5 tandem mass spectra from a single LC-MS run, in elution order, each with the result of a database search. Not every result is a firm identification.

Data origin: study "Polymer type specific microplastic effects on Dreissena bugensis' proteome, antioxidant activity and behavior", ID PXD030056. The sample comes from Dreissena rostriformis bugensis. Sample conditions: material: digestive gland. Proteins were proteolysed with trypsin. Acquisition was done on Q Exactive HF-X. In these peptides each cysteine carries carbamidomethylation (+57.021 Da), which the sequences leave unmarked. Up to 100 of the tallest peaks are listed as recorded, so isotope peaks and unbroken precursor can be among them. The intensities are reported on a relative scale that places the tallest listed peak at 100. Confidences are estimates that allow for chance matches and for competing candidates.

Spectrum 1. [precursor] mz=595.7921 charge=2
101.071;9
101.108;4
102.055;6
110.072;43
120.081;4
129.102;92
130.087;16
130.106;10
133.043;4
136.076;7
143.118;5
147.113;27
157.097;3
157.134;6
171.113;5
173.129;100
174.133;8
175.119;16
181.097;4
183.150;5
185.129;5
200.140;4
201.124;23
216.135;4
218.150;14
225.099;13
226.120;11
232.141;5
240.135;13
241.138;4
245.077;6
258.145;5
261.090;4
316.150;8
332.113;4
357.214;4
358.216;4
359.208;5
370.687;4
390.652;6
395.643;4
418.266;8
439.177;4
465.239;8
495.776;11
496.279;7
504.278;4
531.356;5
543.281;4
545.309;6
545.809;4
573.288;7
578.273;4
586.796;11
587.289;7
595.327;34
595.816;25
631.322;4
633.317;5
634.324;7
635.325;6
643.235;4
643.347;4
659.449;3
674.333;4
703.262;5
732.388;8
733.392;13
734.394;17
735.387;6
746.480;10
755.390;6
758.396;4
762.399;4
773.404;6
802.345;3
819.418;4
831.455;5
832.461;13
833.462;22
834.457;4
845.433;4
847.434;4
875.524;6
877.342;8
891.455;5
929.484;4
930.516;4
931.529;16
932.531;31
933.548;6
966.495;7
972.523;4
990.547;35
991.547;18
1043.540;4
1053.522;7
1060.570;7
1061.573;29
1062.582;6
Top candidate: no peptide assigned
Part of the spectrum fits: TVDESKITVAK, 2+, precursor 595.83. Ions: 147.113 y1 | 201.124 b2 | 218.150 y2 | 316.150 b3 | 418.266 y4 | 659.449 y6 | 746.480 y7 | 773.404 b7 | 875.524 y8 | 990.547 y9

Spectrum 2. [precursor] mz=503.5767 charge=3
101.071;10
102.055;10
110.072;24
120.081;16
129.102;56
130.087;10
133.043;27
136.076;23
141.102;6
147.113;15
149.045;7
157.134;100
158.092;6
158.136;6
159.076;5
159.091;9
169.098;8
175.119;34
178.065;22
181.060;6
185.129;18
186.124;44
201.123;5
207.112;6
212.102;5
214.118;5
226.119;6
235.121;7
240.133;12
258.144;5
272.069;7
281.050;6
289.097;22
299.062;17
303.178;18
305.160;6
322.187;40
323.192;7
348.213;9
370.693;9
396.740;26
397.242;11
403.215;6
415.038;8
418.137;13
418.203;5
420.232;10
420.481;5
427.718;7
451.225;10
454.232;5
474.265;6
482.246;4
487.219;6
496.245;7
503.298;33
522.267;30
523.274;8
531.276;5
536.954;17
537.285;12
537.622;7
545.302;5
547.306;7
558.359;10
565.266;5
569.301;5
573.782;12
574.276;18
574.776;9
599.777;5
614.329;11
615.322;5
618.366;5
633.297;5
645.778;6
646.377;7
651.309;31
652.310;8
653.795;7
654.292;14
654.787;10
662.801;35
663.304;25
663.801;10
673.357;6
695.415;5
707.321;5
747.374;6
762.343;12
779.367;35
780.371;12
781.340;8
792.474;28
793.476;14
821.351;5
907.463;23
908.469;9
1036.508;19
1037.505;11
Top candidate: no reliable match

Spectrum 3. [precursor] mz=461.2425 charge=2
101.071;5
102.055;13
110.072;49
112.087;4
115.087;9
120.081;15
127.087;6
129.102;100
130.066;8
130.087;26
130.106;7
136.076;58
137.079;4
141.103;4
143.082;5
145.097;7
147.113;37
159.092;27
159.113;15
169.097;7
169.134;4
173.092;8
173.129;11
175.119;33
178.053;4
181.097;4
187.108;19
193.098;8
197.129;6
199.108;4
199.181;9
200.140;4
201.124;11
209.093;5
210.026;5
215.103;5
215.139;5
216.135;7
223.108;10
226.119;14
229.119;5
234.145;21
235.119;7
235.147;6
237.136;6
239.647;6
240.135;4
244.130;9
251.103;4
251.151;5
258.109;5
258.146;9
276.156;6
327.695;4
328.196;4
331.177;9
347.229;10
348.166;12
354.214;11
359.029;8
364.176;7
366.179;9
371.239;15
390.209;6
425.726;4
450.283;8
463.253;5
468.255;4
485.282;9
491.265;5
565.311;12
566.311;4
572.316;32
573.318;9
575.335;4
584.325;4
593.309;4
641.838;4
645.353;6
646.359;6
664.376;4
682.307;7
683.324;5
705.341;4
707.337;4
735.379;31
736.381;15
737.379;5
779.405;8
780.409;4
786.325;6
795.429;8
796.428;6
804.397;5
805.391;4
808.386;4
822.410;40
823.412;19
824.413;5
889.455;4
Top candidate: VSYSNPVR, probability 99%
Peak labels: 136.076 Imm-Y | 822.410 y7 | 175.119 y1 | 572.316 y5 | 735.379 y6 | 187.108 b2 | 823.412 y7 M+1 | 159.113 a2 | 371.239 y3 | 736.381 y6 M+1 | 354.214 y3-NH3 | 573.318 y5 M+1 | 485.282 y4 | 169.097 b2-H2O | 804.397 y7-H2O | 737.379 y6 M+2 | 824.413 y7 M+2 | 137.079 Imm-Y M+1 | 112.087 Imm-R-NH3 | 468.255 y4-NH3

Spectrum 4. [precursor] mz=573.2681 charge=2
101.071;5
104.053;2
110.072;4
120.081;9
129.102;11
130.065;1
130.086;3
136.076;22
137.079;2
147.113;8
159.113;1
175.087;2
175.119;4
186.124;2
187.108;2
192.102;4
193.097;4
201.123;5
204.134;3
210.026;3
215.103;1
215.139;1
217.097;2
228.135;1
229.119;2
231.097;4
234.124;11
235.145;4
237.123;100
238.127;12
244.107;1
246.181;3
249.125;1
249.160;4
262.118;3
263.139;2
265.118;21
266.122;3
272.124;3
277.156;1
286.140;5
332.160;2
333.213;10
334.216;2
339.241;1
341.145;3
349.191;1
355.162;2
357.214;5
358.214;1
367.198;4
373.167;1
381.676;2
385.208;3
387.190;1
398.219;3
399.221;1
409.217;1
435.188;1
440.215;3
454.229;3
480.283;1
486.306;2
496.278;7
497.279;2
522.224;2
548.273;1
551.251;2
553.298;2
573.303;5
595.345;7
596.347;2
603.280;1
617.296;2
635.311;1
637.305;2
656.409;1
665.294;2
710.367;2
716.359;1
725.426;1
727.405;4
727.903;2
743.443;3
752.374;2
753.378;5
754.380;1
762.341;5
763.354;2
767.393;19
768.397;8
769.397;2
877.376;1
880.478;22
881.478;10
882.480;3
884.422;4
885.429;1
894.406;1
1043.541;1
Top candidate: NFMGSELYGK, probability 90%
Peak labels: 136.076 Imm-Y | 129.102 y1-H2O | 234.124 a2 | 120.081 Imm-F | 147.113 y1 | 753.378 y7 | 367.198 y3 | 884.422 y8 | 130.086 y1-NH3 | 204.134 y2 | 262.118 b2 | 137.079 Imm-Y M+1 | 186.124 y2-H2O | 104.053 Imm-M | 187.108 y2-NH3 | 754.380 y7 M+1 | 480.283 y4 | 885.429 y8 M+1 | 244.107 b2-H2O

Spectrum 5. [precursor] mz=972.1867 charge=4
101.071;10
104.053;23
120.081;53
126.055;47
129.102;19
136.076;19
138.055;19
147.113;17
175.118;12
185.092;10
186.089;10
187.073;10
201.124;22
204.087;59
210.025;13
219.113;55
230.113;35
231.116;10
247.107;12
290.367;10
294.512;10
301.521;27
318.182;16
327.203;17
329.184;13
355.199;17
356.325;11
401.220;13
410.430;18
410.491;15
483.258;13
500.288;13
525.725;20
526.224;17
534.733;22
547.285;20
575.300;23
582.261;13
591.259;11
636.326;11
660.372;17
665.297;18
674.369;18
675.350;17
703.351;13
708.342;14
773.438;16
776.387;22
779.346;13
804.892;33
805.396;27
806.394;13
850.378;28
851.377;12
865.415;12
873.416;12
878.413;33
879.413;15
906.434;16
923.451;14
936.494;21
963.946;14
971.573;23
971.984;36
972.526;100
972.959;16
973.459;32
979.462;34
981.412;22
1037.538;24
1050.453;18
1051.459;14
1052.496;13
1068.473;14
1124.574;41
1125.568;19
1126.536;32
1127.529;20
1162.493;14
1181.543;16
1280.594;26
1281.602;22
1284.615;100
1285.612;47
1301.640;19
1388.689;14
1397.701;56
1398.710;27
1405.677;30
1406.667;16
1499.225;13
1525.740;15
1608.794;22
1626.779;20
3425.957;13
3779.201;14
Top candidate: unidentified